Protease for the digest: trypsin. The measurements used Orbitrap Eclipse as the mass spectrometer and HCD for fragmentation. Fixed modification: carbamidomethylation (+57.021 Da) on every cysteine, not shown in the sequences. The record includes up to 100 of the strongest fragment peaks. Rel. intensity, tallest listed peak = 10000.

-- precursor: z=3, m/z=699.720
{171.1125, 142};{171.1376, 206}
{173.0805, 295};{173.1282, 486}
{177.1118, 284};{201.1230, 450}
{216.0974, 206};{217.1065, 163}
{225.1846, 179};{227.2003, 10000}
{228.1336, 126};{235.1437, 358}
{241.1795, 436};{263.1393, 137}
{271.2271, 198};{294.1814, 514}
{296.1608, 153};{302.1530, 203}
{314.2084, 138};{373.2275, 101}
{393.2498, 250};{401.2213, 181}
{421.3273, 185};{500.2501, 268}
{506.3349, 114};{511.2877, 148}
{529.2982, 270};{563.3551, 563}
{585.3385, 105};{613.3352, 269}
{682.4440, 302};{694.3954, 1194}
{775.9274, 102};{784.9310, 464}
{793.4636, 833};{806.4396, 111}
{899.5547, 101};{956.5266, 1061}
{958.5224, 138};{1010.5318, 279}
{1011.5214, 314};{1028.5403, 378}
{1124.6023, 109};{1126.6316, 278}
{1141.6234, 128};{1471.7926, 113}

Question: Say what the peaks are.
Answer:
- y2 +FK, 294.18
- y3 +V, 393.25
- y4 +L, 506.33
- y5 +G, 563.36
- y6 +M, 694.40
- y7 +V, 793.46
- y8 +Y, 956.53
- y10 +GI, 1126.63
- y13 +PTF, 1471.79
- y14²⁺ +P, 784.93
- b2 +SL, 201.12
- b3 +L, 314.21
- b5 +NT, 529.30
- b10, 1028.54
- b11 +I, 1141.62
- y14-H2O²⁺, 775.93
- b5-H2O, 511.29
- b8-H2O, 806.44
- b10-H2O, 1010.53
- b10-NH3, 1011.52
- b11-NH3, 1124.60
- a2, 173.13
- int TPP, 296.16
- int MGL, 302.15
- int VMGL, 401.22
- int PPTFG, 500.25
- int PPTFGI, 613.34

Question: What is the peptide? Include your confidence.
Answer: SLLNTPPTFGIYVMGLVFK (very strong)

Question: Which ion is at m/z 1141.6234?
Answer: The ion at m/z 1141.6234 is b11, corresponding to the first 11 residues (SLLNTPPTFGI), charge 1+.

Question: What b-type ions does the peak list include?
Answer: b2, b3, b5, b10 and b11.

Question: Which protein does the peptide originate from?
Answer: Phosphoserine aminotransferase (Psat, Q9VAN0), residues 232 to 250.